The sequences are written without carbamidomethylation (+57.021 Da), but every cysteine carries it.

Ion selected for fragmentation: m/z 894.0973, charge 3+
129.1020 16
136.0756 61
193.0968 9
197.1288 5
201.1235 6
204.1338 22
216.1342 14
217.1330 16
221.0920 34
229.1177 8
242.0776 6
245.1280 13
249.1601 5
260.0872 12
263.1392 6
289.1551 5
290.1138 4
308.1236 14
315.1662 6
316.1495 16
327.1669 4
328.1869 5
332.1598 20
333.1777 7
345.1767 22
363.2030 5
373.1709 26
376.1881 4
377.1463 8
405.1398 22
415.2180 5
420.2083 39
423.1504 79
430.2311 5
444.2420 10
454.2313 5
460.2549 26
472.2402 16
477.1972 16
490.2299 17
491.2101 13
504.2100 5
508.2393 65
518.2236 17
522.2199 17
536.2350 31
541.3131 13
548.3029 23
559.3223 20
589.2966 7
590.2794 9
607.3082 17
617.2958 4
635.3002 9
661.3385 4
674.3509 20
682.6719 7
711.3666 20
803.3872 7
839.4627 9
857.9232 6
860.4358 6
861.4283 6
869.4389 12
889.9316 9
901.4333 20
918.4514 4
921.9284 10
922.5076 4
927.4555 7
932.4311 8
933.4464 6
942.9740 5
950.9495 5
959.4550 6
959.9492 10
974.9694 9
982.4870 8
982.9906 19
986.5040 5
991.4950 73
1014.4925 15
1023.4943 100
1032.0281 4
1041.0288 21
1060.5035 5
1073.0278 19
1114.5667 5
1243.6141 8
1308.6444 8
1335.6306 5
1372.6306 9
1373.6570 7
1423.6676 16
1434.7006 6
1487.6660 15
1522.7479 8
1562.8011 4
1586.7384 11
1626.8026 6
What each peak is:
129.1020,y1-H2O+
136.0756,immonium Y
193.0968,a2+
197.1288,VP internal
201.1235,DI-CO internal
204.1338,y2+
216.1342,SK internal
217.1330,PF-CO internal
221.0920,b2+
229.1177,DI internal
242.0776,GSD-H2O internal
245.1280,PF internal
260.0872,GSD internal
290.1138,b3-H2O+
308.1236,b3+
315.1662,y3-H2O+
316.1495,y3-NH3+
327.1669,KSE-H2O internal
328.1869,DIV internal
332.1598,PFS internal
333.1777,y3+
345.1767,KSE internal
363.2030,FSK internal
373.1709,GSDI internal
405.1398,b4-H2O+
415.2180,SDIV internal
420.2083,y4+
423.1504,b4+
430.2311,SKVD internal
460.2549,PFSK internal
472.2402,KVDE internal
508.2393,a5+
518.2236,b5-H2O+
536.2350,b5+
548.3029,y5+
559.3223,PFSKV internal
607.3082,a6+
617.2958,b6-H2O+
635.3002,b6+
674.3509,PFSKVD internal
711.3666,y6+
839.4627,y7+
857.9232,y14++
869.4389,y15-CH4SO++
901.4333,y15++
942.9740,y16-CH4SO++
974.9694,y16++
986.5040,y8+
991.4950,y17-CH4SO++
1014.4925,y17-H2O++
1023.4943,y17++
1041.0288,y18-CH4SO++
1073.0278,y18++
1308.6444,b12+
1372.6306,y11+
1423.6676,y12-CH4SO+
1487.6660,y12+
1586.7384,y13+
Peptide call: YGSDIVPFSKVDEEQM(+15.99)KYKSEGK [confident]
Mods: oxidation on M16
Formula: C118H182N28O41S
Precursor error: -1.4 ppm
Intensity explained: 77%
Bond coverage: 18 of 22
Protein's organism: Homo sapiens
Precursor neutral mass: 2679.270 Da

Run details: The sample was prepared from Homo sapiens. Experimental condition: clinical group: histologically normal; time: fetal; material: ovary; extract: basic reversed-phase peptide fractionation; method: basic reversed-phase fractionation, LTQ Orbitrap Elite; fraction: 09. Protease: trypsin. Precursors were fragmented using HCD.